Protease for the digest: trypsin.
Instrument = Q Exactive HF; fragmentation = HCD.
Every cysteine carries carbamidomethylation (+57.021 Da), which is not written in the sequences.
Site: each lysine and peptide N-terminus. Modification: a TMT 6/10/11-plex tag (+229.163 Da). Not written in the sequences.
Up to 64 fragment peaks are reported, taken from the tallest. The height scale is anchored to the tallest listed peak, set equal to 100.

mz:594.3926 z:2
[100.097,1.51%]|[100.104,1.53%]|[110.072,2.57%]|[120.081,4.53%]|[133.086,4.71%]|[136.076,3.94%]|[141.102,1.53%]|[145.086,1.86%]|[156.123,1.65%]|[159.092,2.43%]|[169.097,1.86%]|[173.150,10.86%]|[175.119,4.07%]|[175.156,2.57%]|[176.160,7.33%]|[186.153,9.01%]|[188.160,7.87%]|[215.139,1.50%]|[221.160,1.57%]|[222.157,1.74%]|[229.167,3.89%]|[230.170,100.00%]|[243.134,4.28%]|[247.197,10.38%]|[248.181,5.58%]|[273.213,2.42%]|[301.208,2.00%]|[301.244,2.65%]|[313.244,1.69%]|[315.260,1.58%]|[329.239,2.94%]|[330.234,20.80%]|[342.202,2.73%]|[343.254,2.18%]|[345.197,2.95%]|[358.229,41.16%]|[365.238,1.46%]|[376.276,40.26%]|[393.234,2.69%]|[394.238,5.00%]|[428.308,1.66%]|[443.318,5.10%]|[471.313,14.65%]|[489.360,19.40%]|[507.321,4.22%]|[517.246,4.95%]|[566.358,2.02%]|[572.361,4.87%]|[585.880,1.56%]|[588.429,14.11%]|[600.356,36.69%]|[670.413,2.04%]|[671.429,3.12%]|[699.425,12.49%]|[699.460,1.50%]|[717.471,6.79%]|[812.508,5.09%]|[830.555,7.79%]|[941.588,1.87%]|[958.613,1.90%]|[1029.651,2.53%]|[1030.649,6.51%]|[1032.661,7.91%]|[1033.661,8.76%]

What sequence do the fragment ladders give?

The neutral mass calculated from the precursor m/z 594.3926 and charge 2+ is 1186.771 Da.

y-ion ladder, read starting at the C-terminus, from H2O plus a proton (19.018):
y1 376.276: +357.258 = K(+229.16)
y2 489.360: +113.084 = L/I
y3 588.429: +99.069 = V
y4 717.471: +129.042 = E
y5 830.555: +113.084 = L/I
End of the y ladder to MH+: 357.22 = a gap (could be Q, or A + G, after taking off the terminal +229.16, in either order)

Stepping through the b ions from the N-terminus, beginning from a proton (1.007):
b1 301.208: +300.201 = A with the terminal +229.16
b2 358.229: +57.021 = G
b3 471.313: +113.084 = L/I
b4 600.356: +129.043 = E
b5 699.425: +99.069 = V
b6 812.508: +113.083 = L/I
The gap from the last b ion to the whole peptide (MH+, less water) is 357.26, which corresponds to K(+229.16)

Match: AGLEVLK, calculated mass 1186.769 Da. The ladders do not distinguish L from I.

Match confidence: secure
Annotation: 215.139 = internal-LE-28, 230.170 = intact tag, 243.134 = internal-LE, 273.213 = a1, 301.208 = b1, 330.234 = a2, 342.202 = internal-LEV, 358.229 = b2, 376.276 = y1, 443.318 = a3, 471.313 = b3, 489.360 = y2, 572.361 = a4, 585.880 = parent-17^2, 588.429 = y3, 600.356 = b4, 671.429 = a5, 699.425 = b5, 699.460 = y4-18, 717.471 = y4, 812.508 = b6, 830.555 = y5